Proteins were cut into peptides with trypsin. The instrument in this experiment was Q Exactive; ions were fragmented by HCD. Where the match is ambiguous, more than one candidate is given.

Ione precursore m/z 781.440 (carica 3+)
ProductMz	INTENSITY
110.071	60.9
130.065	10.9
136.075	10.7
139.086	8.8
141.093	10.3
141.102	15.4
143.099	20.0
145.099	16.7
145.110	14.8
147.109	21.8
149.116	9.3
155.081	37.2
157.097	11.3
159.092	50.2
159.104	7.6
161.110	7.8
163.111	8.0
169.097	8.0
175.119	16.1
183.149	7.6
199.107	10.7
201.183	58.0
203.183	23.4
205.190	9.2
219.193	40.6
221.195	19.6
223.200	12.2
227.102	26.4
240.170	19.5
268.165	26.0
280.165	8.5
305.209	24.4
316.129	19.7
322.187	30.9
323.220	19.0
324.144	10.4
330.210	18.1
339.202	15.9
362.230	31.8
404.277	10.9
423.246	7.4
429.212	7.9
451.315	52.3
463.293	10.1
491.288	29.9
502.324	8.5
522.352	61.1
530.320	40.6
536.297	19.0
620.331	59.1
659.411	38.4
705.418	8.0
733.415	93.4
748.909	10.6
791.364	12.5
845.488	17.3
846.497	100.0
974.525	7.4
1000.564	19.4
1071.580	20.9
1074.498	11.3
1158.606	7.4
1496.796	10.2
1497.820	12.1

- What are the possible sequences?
  [iTRAQ8plex]-WELIPGIASPEWHAK[iTRAQ8plex]
Est. probability: 0.99

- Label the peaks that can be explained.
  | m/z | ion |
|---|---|
| 451.315 | y1+ |
| 522.352 | y2+ |
| 659.411 | y3+ |
| 330.210 | y3++ |
| 845.488 | y4+ |
| 423.246 | y4++ |
| 974.525 | y5+ |
| 1071.580 | y6+ |
| 536.297 | y6++ |
| 1158.606 | y7+ |
| 1496.796 | y11+ |
| 748.909 | y11++ |
| 491.288 | b1+ |
| 620.331 | b2+ |
| 733.415 | b3+ |
| 846.497 | b4+ |
| 1000.564 | b6+ |
| 1497.820 | b11+ |
| 463.293 | a1+ |
| 705.418 | a3+ |
| 155.081 | int. PG |
| 199.107 | int. PE-CO |
| 227.102 | int. PE |
| 268.165 | int. IPG |
| 316.129 | int. EW |
| 324.144 | int. WH |
| 339.202 | int. PGIA |
| 110.071 | imm H |
| 159.092 | imm W |
| 305.209 | tag ion |